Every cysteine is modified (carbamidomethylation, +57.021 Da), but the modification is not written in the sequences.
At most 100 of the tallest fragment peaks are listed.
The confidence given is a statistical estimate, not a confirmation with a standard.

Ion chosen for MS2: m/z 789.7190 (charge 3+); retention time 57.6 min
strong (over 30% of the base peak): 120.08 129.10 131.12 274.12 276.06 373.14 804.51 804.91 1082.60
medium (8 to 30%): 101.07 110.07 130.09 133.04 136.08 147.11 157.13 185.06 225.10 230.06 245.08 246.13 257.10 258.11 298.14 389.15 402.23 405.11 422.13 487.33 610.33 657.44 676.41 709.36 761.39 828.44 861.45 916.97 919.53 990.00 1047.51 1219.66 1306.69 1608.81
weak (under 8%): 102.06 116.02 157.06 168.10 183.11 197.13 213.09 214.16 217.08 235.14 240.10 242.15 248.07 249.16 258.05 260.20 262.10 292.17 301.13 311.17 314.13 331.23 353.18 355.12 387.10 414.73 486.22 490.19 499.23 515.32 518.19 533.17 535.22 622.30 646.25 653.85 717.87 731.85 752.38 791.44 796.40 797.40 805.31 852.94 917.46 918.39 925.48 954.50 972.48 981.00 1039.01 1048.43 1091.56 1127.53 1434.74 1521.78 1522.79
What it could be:
1. LCDEQLSSQSHYDFGLRALK - 99%
Mods: only the fixed ones | Elemental formula: C102H159N29O34S | Calculated mass: 2366.1325 Da | Mass error: +1.1 ppm | Intensity explained: 70% | Backbone bonds with an ion: 18 of 19 | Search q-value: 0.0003 | Protein's organism: Mus musculus | Measured neutral mass: 2366.135 Da
Fragment ions: y1+ +K at 147.11, y2+ +L at 260.20, y3+ +A at 331.23, y4+ +R at 487.33, y6+ +GL at 657.44, y7+ +F at 804.51, y8+ +D at 919.53, y9+ +Y at 1082.60, y10+ +H at 1219.66, y10++ at 610.33, y11+ +S at 1306.69, y11++ at 653.85, y12+ +Q at 1434.74, y12++ at 717.87, y13+ +S at 1521.78, y13++ at 761.39, y14+ +S at 1608.81, y14++ at 804.91, y15++ +L at 861.45, y16++ +Q at 925.48, y17++ +E at 990.00, y18++ +D at 1047.51, y19++ +C at 1127.53, b2+ +LC at 274.12, b3+ +D at 389.15, b4+ +E at 518.19, b5+ +Q at 646.25, y1-H2O+ at 129.10, y1-NH3+ at 130.09, y12-NH3++ at 709.36, y13-H2O++ at 752.38, y14-NH3++ at 796.40, y15-NH3++ at 852.94, y16-NH3++ at 916.97, y17-H2O++ at 981.00, y18-NH3++ at 1039.01, a2+ at 246.13, a4+ at 490.19, internal QL-CO at 214.16, internal DE-CO at 217.08, internal SH at 225.10, internal EQ-H2O at 240.10, internal QL at 242.15, internal DE at 245.08, internal CD-CO at 248.07, internal EQ at 258.11, internal CD at 276.06, internal HY at 301.13, internal DEQ-H2O at 355.12, internal DEQ at 373.14, internal CDE-H2O at 387.10, internal CDE at 405.11, internal DEQL at 486.22, internal CDEQ at 533.17, immonium Q at 101.07, immonium E at 102.06, immonium H at 110.07, immonium F at 120.08, immonium C(cam) at 133.04, immonium Y at 136.08, y13+ 13C at 1522.79

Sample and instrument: Organism(s): Mus musculus. Experimental condition: fraction: SAX fraction pH 3. The digesting enzyme was trypsin. Tandem mass spectra were obtained by HCD.